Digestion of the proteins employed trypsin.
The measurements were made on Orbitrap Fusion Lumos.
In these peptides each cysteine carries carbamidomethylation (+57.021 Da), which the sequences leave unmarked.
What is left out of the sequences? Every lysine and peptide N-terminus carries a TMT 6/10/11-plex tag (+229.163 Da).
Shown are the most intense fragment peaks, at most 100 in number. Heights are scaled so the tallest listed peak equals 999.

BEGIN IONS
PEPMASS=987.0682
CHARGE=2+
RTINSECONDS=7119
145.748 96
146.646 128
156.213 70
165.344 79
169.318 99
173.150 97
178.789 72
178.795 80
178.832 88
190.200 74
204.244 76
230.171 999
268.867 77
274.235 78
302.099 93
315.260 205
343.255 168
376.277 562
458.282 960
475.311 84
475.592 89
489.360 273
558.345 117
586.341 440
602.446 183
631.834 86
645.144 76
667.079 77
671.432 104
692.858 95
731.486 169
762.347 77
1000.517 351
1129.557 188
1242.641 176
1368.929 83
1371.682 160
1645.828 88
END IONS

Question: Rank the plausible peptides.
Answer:
1) LDQIGEDELELLK, probability 0.99

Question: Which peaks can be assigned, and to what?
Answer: tag ion at 230.171, b2+ at 458.282, y1+ at 376.277, b3+ at 586.341, b7+ at 1000.517, y2+ at 489.360, a1+ at 315.260, b8+ at 1129.557, y3+ at 602.446, b9+ at 1242.641, y4+ at 731.486, b1+ at 343.255, b10+ at 1371.682, a3+ at 558.345, internal GED at 302.099

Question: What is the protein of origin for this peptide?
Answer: Thioredoxin domain-containing protein 9 (Txndc9, Q9CQ79), residues 36 to 48.

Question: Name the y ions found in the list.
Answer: y1, y2, y3 and y4.

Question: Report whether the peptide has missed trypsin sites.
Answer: No missed cleavages.